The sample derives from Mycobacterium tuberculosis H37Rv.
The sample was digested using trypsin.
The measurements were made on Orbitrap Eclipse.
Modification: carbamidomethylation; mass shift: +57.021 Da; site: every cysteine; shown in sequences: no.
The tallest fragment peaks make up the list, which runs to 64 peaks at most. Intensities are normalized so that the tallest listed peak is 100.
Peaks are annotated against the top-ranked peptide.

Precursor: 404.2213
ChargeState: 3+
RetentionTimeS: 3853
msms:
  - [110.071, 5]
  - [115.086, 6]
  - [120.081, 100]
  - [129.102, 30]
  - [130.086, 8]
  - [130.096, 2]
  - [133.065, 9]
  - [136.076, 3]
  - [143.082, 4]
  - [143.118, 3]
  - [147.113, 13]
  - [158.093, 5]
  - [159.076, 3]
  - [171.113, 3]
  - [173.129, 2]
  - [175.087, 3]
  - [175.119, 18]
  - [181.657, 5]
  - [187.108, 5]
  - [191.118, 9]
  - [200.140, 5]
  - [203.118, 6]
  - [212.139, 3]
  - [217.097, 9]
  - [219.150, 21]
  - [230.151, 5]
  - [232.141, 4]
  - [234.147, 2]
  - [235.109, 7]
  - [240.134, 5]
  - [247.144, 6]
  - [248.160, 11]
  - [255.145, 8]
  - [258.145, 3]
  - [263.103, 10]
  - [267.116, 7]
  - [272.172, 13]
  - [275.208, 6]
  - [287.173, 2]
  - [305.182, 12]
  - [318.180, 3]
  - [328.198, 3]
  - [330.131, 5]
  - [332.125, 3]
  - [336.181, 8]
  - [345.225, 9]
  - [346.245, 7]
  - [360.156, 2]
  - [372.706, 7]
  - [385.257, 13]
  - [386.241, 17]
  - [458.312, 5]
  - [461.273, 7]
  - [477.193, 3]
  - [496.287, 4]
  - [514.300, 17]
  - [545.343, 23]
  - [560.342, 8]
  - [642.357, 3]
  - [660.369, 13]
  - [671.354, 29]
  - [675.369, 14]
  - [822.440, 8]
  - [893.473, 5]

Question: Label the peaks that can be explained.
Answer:
y1	147.11
y2	275.21
y3	346.25
y4	461.27
y5	560.34
y6	675.37
y7	822.44
y8	893.47
b2	247.14
b3	318.18
y1-H2O	129.10
y1-NH3	130.09
a2	219.15
DVD internal	330.13
imm(F)	120.08

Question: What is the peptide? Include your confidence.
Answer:
* FVAAFDVDAKK: secure, 99%

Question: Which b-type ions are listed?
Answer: b2 and b3.

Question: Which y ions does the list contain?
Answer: y1, y2, y3, y4, y5, y6, y7 and y8.